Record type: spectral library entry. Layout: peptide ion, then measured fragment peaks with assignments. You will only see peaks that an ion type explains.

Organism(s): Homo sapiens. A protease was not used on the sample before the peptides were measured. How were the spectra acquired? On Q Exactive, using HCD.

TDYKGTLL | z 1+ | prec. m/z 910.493
(84.08, 58) "immonium K-NH3" | (86.10, 32) "immonium L/I" | (132.10, 9) "y1" | (136.08, 67) "immonium Y" | (217.08, 24) "b2" | (245.19, 4) "y2" | (349.19, 4) "internal YKG" | (380.14, 49) "b3" | (385.25, 12) "y4-H2O" | (400.25, 20) "internal KGTL"
(450.24, 9) "internal YKGT" | (490.23, 10) "b4-H2O" | (508.24, 20) "b4" | (513.34, 8) "y5-H2O" | (531.35, 61) "y5" | (547.25, 18) "b5-H2O" | (565.26, 34) "b5" | (638.32, 10) "a6" | (648.30, 27) "b6-H2O" | (666.31, 72) "b6"
(676.40, 8) "y6-H2O" | (694.41, 80) "y6" | (751.40, 24) "a7" | (761.38, 51) "b7-H2O" | (779.39, 100) "b7" | (892.48, 43) "precursor-H2O" | (893.47, 9) "precursor-NH3"
Posterior probability: 99%

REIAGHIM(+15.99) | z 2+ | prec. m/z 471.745
(84.05, 3) "immonium E-H2O" | (86.10, 97) "immonium L/I" | (102.06, 7) "immonium E" | (110.07, 32) "immonium H" | (166.05, 35) "y1" | (215.14, 15) "y2-CH4SO" | (242.15, 2) "internal IAG" | (243.13, 5) "internal EI" | (279.14, 37) "y2" | (286.15, 2) "b2"
(324.17, 2) "b6-NH3^2+" | (332.68, 100) "b6^2+" | (371.24, 2) "a3" | (389.22, 25) "b7^2+" | (399.24, 2) "b3" | (439.75, 90) "precursor-CH4SO^2+" | (462.74, 22) "precursor-H2O^2+" | (463.23, 12) "precursor-NH3^2+" | (527.29, 23) "b5" | (544.25, 2) "y5"
(636.36, 14) "a6" | (647.33, 2) "b6-NH3" | (664.35, 86) "b6" | (749.44, 6) "a7" | (777.44, 10) "b7"
Posterior probability: 99%

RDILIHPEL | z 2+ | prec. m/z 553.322
(84.05, 3) "immonium E-H2O" | (86.10, 58) "immonium L/I" | (102.06, 7) "immonium E" | (110.07, 22) "immonium H" | (132.10, 29) "y1" | (199.11, 14) "internal PE-CO" | (201.12, 4) "internal DI-CO" | (227.10, 52) "internal PE" | (229.12, 3) "internal DI" | (235.12, 3) "internal HP"
(243.13, 14) "y2-H2O" | (261.14, 4) "y2" | (272.13, 3) "b2" | (340.19, 6) "y3-H2O" | (358.20, 83) "y3" | (374.73, 18) "b6^2+" | (423.25, 4) "b7^2+" | (477.25, 6) "y4-H2O" | (487.77, 30) "b8^2+" | (495.26, 6) "y4"
(498.30, 4) "b4" | (544.32, 7) "precursor-H2O^2+" | (544.81, 6) "precursor-NH3^2+" | (583.39, 9) "a5" | (611.39, 29) "b5" | (720.45, 21) "a6" | (748.45, 100) "b6"
Posterior probability: 99%